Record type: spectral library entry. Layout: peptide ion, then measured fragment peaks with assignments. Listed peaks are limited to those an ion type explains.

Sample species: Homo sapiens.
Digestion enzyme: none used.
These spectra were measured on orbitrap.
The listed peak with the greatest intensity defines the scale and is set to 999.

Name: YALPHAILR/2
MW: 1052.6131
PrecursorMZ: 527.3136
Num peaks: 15
86.10 202 immonium L/I
110.07 33 immonium H
136.08 80 immonium Y
175.12 53 y1
207.11 123 a2
235.11 279 b2
348.20 18 b3
401.29 19 y3
419.24 14 internal-ALPH
472.32 120 y4
609.39 320 y5
689.41 17 y6-NH3
706.44 999 y6
819.52 116 y7
890.56 23 y8
Estimated confidence: 0.99

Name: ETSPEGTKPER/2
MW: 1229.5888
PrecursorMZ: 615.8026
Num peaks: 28
102.06 11 a1
157.10 12 internal-SP-CO
175.12 61 y1
185.09 39 internal-SP
199.11 22 internal-PE-CO
203.10 25 a2
213.09 57 b2-H2O
227.10 48 internal-PE
231.10 24 b2
284.12 20 internal-PEG
296.12 15 internal-SPE-H2O
300.12 53 b3-H2O
314.14 16 internal-SPE
385.17 13 internal-PEGT
399.71 20 y7-H2O²⁺
401.22 144 y3
513.27 18 internal-PEGTK
529.31 61 y4
630.36 31 y5
687.38 234 y6
798.41 11 y7-H2O
816.42 118 y7
895.46 66 y8-H2O
913.48 999 y8
982.50 88 y9-H2O
1000.51 506 y9
1101.55 56 y10
1230.60 460 precursor
Estimated confidence: 0.99